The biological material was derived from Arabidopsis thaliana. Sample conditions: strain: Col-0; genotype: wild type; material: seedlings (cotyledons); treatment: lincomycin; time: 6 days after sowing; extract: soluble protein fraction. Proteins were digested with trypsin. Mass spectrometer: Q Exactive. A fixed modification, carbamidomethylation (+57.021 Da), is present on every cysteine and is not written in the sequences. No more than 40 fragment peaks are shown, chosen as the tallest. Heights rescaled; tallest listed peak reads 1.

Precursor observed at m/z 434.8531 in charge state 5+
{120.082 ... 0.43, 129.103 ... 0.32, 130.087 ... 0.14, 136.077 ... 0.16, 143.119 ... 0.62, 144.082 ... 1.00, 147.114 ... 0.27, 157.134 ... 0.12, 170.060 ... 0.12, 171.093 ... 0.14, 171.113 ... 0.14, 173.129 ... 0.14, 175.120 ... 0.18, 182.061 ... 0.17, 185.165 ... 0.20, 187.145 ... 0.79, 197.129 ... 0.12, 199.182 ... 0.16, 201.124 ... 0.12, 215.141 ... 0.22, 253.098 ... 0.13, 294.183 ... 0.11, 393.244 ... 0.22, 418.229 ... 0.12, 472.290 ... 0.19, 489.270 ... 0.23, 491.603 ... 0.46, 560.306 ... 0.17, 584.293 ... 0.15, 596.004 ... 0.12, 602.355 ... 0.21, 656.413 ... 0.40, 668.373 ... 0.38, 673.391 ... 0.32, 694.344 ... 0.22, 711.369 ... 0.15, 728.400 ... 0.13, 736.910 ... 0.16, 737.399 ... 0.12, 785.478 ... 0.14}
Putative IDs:
1) GLTLVTIHGAGHEVPLFRPR (prob. 90%)
Modified residues: none
Mass error: +5.5 ppm
Share of listed intensity explained: 29%
Backbone bonds with an ion: 6 of 19
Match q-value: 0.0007
Protein's organism: Arabidopsis thaliana
Precursor neutral mass: 2169.229 Da
Residues whose order the peaks leave open: G1-L2, T3-L4, V5-I7, G9-V14, P15-P19
Explained peaks:
* 120.082 = imm F
* 143.119 = a2
* 171.113 = b2
* 175.120 = y1
* 393.244 = y6 2+
* 491.603 = y13 3+
* 596.004 = y16 3+
* 668.373 = y12 2+
* 736.910 = y13 2+
* 785.478 = y6